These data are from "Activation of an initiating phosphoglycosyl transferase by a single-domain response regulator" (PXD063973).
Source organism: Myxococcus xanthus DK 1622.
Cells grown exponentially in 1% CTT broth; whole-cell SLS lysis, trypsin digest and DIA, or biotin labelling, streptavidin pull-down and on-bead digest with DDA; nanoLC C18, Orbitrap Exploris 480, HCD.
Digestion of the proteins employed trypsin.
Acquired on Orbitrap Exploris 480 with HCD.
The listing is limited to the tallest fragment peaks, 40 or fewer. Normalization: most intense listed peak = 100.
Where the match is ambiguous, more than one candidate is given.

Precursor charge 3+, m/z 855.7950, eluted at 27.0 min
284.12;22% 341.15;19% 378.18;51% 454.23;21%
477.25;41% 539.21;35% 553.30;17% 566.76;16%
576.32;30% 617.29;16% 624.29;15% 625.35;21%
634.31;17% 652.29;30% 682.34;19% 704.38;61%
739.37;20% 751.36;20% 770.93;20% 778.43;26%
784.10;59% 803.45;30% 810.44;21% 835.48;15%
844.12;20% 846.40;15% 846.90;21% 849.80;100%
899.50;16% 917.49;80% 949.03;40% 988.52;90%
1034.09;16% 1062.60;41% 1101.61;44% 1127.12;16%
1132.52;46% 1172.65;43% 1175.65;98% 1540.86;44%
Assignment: QSPEGGIVEKPGTIALANVQVVC[+57.0215]AK
Match confidence: 99%
Other candidates: none in contention
Molecular formula: C111H189N31O36S | Monoisotopic mass: 2564.3632 Da | Intensity explained: 79% | From protein: Large ribosomal subunit protein uL24 (rplX, Q1D764) | Cleavage: one end was not made by the enzyme
Ions assigned: 284.12 [int PEG]; 341.15 [int PEGG]; 378.18 [y(3)]; 454.23 [int PEGGI]; 477.25 [y(4)]; 539.21 [b(6)-NH3]; 553.30 [int PEGGIV]; 576.32 [y(5)]; 652.29 [b(7)-NH3]; 704.38 [y(6)]; 751.36 [b(8)-NH3]; 770.93 [y(15)++]; 784.10 [y(23)+++]; 803.45 [y(7)]; 849.80 [parent-H2O+++]; 899.50 [y(17)++]; 917.49 [y(8)]; 949.03 [y(18)++]; 988.52 [y(9)]; 1034.09 [y(20)++]; 1062.60 [y(21)++]; 1101.61 [y(10)]; 1127.12 [y(22)++]; 1172.65 [y(11)]; 1175.65 [y(23)++]; 1540.86 [y(15)]